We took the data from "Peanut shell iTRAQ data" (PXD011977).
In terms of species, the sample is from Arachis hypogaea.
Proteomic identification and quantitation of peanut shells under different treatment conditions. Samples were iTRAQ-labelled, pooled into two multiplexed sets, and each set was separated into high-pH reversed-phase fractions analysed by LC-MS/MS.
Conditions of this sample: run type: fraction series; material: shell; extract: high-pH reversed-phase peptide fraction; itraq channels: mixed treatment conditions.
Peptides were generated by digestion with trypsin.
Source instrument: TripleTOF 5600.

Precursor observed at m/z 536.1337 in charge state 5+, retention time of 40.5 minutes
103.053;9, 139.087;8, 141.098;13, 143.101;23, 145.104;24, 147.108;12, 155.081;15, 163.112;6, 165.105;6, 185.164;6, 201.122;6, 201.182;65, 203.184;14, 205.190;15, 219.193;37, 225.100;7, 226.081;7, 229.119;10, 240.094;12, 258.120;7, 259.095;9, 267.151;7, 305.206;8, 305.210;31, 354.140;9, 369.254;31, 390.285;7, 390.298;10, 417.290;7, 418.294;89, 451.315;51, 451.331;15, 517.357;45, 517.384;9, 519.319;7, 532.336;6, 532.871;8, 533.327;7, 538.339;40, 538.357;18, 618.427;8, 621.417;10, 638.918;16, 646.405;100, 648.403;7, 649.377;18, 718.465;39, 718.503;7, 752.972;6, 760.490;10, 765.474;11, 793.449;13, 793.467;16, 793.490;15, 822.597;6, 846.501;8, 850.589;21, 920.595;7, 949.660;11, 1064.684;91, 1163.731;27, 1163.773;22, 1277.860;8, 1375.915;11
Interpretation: [+304.2054]-K[+304.2054]IVDVLVEQNIVPGIK[+304.2054] - near certain, 99%
Elemental formula: C102[13C]21H214N29[15N]3O32
Calculated monoisotopic mass: 2675.6718 Da
Neutral mass: 2675.632 Da
Order taken from the database: Q9-V12, G14-I15
Peaks accounted for: 1064.684 [b4], 451.315 [y1], 718.465 [y4], 369.254 [b1++], 305.210 [tag ion], 1163.773 [b5], 850.589 [b2], 638.918 [b6++], 949.660 [b3], 1375.915 [b7], 621.417 [y3], 417.290 [b2-NH3++], 752.972 [b8++], 822.597 [a2]